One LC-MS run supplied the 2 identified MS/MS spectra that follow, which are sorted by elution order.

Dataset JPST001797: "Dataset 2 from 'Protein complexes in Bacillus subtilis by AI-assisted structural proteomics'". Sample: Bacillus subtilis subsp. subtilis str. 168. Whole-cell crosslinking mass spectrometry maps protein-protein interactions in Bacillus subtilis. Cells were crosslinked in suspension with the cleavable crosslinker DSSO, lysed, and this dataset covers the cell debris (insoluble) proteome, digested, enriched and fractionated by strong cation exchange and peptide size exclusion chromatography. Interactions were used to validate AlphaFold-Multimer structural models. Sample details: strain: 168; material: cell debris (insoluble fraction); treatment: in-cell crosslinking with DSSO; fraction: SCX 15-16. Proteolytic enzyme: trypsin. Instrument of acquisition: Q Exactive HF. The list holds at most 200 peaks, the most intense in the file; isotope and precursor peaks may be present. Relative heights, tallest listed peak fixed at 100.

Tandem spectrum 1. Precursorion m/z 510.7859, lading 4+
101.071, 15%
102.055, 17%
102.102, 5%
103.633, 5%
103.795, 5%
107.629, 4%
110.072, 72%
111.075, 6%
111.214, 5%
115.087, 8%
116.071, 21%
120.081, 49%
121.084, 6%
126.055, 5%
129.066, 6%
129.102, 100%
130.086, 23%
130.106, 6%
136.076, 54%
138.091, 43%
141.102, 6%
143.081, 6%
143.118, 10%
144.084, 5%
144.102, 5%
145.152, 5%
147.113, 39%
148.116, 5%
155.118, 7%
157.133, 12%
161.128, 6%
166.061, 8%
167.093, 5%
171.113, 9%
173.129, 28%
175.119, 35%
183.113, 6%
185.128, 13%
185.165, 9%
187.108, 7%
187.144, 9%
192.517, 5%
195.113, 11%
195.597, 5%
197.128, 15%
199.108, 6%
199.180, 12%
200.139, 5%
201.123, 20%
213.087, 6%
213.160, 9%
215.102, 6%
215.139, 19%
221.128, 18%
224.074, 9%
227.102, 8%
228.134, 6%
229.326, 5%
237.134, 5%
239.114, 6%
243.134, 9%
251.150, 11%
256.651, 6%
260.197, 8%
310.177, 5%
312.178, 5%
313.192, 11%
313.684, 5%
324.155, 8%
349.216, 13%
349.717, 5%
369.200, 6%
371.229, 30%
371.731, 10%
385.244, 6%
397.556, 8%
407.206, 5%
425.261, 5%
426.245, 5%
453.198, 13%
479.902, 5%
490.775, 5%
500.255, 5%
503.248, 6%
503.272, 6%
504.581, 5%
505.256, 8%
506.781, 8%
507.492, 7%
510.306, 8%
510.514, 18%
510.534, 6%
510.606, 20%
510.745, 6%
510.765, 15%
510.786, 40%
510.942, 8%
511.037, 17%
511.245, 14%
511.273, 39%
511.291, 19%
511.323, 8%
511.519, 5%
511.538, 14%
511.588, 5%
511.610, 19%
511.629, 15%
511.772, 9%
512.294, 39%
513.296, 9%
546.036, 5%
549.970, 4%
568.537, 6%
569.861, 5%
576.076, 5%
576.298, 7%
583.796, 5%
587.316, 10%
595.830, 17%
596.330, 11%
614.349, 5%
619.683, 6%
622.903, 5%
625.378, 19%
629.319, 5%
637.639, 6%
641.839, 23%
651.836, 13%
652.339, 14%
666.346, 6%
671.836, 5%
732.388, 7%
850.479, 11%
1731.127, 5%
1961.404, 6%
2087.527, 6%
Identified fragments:
175.119,y1+
312.178,y2+
425.261,y3+
256.651,y4++
625.378,y5+
313.192,y5++
595.830,y10++
397.556,y10+++
369.200,b6++
850.479,b7+
587.316,b10++
651.836,b11++
510.786,precursor++++
101.071,imm. Q
102.055,imm. E
110.072,imm. H
111.075,imm. H M+1
511.037,precursor++++ M+1
511.291,precursor++++ M+2
511.538,precursor++++ M+3
596.330,y10++ M+1
652.339,b11++ M+1
Sequence: KTIEHQIPPEEIISIHR (confidence 0.98)

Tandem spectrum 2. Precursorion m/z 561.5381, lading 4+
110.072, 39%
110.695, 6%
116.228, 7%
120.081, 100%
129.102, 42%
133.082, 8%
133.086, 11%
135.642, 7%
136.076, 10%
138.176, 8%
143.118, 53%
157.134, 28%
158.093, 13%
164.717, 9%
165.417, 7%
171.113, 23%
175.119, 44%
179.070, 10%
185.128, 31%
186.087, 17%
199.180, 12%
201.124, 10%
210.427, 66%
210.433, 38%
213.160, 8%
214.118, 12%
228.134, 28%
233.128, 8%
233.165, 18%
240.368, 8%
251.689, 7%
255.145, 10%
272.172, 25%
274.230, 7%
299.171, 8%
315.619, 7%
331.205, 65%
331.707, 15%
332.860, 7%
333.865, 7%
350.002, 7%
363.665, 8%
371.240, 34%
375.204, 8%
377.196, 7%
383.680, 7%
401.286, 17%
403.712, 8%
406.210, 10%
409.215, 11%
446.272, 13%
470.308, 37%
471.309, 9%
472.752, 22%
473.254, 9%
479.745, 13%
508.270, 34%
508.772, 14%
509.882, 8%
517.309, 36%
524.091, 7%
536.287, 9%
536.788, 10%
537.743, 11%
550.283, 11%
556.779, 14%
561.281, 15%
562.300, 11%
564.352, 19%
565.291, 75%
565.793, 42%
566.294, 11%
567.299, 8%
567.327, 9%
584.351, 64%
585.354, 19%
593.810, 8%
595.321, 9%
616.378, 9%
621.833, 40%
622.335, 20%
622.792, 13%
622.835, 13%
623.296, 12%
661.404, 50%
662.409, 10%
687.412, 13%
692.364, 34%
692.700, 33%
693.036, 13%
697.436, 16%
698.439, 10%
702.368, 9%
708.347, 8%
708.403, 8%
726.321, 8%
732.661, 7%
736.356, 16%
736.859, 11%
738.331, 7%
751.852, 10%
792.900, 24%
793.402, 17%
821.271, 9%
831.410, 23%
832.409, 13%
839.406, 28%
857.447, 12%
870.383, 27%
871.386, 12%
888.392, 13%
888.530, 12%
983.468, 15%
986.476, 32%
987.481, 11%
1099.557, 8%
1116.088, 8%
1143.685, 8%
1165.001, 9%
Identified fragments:
175.119,y1+
702.368,y5+
831.410,y6+
472.752,y7++
508.270,y8++
565.291,y9++
377.196,y9+++
621.833,y10++
888.392,b8+
158.093,y1-NH3+
556.779,y9-NH3++
870.383,b8-H2O+
983.468,b9-H2O+
299.171,int. INA
110.072,imm. H
120.081,imm. F
473.254,y7++ M+1
508.772,y8++ M+1
565.793,y9++ M+1
566.294,y9++ M+2
622.335,y10++ M+1
622.835,y10++ M+2
832.409,y6+ M+1
871.386,b8-H2O+ M+1
Sequence: EGVKTEEDIINAIEDFHKR (confidence 0.90)